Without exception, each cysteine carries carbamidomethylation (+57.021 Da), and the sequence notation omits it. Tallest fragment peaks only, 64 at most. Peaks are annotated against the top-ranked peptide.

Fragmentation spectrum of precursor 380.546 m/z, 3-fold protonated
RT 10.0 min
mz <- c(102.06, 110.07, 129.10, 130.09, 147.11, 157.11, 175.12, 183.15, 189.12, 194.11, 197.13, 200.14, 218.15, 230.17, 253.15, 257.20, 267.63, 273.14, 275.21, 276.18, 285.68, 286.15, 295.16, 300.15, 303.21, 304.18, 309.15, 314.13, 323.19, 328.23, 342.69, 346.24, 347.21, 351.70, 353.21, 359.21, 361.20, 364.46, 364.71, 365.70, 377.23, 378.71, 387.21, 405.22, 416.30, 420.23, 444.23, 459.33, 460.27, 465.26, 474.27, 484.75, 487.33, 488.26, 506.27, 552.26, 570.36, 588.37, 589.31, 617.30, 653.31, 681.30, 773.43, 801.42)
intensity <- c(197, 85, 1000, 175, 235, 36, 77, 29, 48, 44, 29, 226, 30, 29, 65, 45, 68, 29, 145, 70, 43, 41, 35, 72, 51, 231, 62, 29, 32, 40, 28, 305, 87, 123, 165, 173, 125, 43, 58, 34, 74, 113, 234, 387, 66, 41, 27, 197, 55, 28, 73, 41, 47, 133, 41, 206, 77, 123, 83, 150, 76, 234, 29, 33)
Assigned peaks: y1 = 147.11 | y2 = 275.21 | y3 = 346.24 | y4 = 459.33 | y4 2+ = 230.17 | y5 = 588.37 | b2 = 304.18 | b3 = 405.22 | b4 = 552.26 | b5 = 681.30 | y1-H2O = 129.10 | y1-NH3 = 130.09 | y2-H2O = 257.20 | y3-H2O = 328.23 | y5-H2O = 570.36 | y5-H2O 2+ = 285.68 | b3-H2O = 387.21 | b3-H2O 2+ = 194.11 | b4-H2O 2+ = 267.63 | b5-CH4SO = 617.30 | b7-CH4SO = 801.42 | b8-H2O 2+ = 488.26 | a2 = 276.18 | a3 = 377.23 | a5 = 653.31 | parent-CH4SO 3+ = 359.21 | internal AK = 200.14 | imm. E = 102.06
Likeliest peptide: RFTM[+15.9949]ELAKK
Estimated probability: 0.99
Could also be: none close
PTMs: oxidation on M4
Formula: C50H86N14O14S
Intensity explained: 71%
Backbone bonds with an ion: 7 of 8
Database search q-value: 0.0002
Precursor neutral mass: 1138.616 Da
Stretches of unproven order: R1-F2

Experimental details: Source species: Homo sapiens. Sample conditions: material: right atrium biopsy; clinical group: mitral valve regurgitation; fraction: 12. Digestion protease: trypsin. Mass spectrometer: Q Exactive. Fragmentation method: HCD.